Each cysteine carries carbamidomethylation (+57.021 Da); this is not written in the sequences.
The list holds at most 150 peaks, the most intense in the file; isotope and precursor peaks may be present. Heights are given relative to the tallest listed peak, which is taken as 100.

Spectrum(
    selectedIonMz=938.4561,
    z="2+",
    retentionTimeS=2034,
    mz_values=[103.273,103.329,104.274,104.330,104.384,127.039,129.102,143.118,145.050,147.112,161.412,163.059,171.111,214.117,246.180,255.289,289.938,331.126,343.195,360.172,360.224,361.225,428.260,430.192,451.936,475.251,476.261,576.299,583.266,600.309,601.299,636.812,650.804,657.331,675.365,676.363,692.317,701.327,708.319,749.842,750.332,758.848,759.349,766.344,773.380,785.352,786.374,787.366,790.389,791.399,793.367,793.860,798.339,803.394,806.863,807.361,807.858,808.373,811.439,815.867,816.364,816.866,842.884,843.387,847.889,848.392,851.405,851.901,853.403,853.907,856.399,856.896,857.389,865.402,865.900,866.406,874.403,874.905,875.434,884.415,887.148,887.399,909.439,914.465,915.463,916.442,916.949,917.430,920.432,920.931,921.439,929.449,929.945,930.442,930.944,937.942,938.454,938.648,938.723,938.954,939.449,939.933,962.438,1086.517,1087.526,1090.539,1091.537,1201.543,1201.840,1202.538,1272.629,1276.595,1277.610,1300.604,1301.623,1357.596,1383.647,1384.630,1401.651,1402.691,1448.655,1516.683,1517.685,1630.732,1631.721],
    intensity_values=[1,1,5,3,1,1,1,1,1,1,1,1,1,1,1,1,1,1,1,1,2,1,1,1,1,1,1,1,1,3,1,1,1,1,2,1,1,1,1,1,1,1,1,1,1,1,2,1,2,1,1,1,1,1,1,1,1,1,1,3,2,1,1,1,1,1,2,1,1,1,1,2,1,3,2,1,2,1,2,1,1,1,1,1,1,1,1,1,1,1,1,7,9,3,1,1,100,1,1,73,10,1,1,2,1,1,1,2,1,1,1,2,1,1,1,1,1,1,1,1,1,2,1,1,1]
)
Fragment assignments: 147.112 y1 +K; 246.180 y2 +V; 360.224 y3 +N; 475.251 y4 +D; 576.299 y5 +T; 675.365 y6 +V; 790.389 y7 +D; 962.438 y9 +GD; 1090.539 y10 +K; 1276.595 y12 +GE; 1448.655 y14 +GD; 853.403 y16++ +TR; 171.111 b2 +AV; 428.260 b4 +TR; 600.309 b6 +GD; 657.331 b7 +G; 786.374 b8 +E; 914.465 b9 +K; 1086.517 b11 +GD; 1201.543 b12 +D; 1300.604 b13 +V; 650.804 b13++; 1401.651 b14 +T; 701.327 b14++; 1516.683 b15 +D; 758.848 b15++; 1630.732 b16 +N; 815.867 b16++; 865.402 b17++ +V; 129.102 y1-H2O; 343.195 y3-NH3; 887.399 y8-H2O; 793.860 y15-H2O++; 1383.647 b14-H2O; 1384.630 b14-NH3; 692.317 b14-H2O++; 749.842 b15-H2O++; 750.332 b15-NH3++; 806.863 b16-H2O++; 807.361 b16-NH3++; 856.399 b17-H2O++; 856.896 b17-NH3++; 143.118 a2; 929.449 parent-H2O++; 929.945 parent-NH3++; 938.454 parent++; 214.117 int NV; 331.126 int TDN; 430.192 int DGEK; 361.225 y3 13C; 676.363 y6 13C; 759.349 b15++ 13C; 807.858 b16-NH3++ 13C; 816.364 b16++ 13C; 816.866 b16++ 13C2; 853.907 y16++ 13C; 865.900 b17++ 13C; 866.406 b17++ 13C2; 915.463 b9 13C; 930.442 parent-NH3++ 13C; 930.944 parent-NH3++ 13C2; 938.954 parent++ 13C; 939.449 parent++ 13C2; 1087.526 b11 13C; 1091.537 y10 13C; 1202.538 b12 13C; 1517.685 b15 13C; 1631.721 b16 13C
Proposed peptide: AVTRGDGEKGDDVTDNVK (0.99)
Mods: none
Monoisotopic mass: 1874.8970 Da
Intensity explained: 89%
Bonds covered: 13 of 17
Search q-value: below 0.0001

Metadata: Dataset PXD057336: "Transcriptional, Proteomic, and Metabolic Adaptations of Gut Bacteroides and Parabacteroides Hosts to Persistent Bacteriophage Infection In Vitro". The protease here was trypsin. The mass spectrometer used was Orbitrap Exploris 480, with HCD as the fragmentation method.